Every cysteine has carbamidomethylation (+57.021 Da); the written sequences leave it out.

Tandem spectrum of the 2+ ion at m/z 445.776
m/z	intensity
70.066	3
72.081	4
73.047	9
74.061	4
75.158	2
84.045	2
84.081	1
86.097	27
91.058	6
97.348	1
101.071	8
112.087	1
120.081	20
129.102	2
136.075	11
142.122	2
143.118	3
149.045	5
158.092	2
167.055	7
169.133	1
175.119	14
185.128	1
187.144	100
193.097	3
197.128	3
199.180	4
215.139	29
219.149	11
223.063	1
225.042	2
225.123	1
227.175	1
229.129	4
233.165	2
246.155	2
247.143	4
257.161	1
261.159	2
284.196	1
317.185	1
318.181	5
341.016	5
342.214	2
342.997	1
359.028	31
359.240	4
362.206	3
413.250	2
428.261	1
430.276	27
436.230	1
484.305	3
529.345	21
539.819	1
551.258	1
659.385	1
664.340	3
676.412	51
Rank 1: TLFVALAR - very strong, 99%
Modified residues: none | Molecular formula: C42H71N11O10 | Calculated mass: 889.5385 Da | Cleavages seen: 6 of 7 | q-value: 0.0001
Peak labels:
ion	m/z
y_1	175.119
y_2	246.155
y_3	359.240
y_4	430.276
y_5	529.345
y_6	676.412
b_2	215.139
b_3	362.206
y_1-NH3	158.092
y_2-NH3	229.129
y_3-NH3	342.214
y_4-NH3	413.250
y_6-NH3	659.385
b_2-H2O	197.128
a_1	74.061
a_2	187.144
internal-AL	185.128
internal-FV-CO	219.149
internal-LF-CO	233.165
internal-FV	247.143
internal-LF	261.159
internal-VAL	284.196
internal-FVA	318.181
V immonium	72.081
L/I immonium	86.097
R-NH3 immonium	112.087
F immonium	120.081

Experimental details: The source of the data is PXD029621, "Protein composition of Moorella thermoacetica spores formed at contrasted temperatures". Source species: Moorella thermoacetica ATCC 39073. Recorded for this sample: strain: ATCC 39073; material: spores; treatment: sporulation at 55 °C; medium: meat liver agar; extract: total spore protein extract. Enzyme: trypsin. Spectra were recorded on Exactive Plus using HCD fragmentation.